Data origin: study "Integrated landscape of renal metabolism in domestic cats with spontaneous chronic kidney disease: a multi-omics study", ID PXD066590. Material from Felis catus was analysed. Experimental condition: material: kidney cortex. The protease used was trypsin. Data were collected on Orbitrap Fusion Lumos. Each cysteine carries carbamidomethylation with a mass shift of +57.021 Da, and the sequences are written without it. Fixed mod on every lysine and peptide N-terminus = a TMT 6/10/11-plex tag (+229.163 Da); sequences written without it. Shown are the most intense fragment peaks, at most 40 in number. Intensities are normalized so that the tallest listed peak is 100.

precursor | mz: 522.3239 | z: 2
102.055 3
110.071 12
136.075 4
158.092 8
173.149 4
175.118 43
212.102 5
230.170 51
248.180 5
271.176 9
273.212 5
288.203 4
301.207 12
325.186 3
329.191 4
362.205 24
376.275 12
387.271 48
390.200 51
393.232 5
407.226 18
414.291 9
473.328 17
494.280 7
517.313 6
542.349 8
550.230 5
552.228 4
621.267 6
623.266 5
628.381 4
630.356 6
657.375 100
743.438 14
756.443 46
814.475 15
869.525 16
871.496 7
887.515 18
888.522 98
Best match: IAQDVLR (prob. 65%) / AIQDVLR (prob. 30%)
Measured neutral mass: 1042.633 Da
Peak assignments, assuming the first: 158.092 -> y1-NH3+ | 175.118 -> y1+ | 230.170 -> intact tag | 271.176 -> y2-NH3+ | 288.203 -> y2+ | 387.271 -> y3+ | 414.291 -> b2+ | 542.349 -> b3+ | 630.356 -> y5+ | 657.375 -> b4+ | 756.443 -> b5+ | 869.525 -> b6+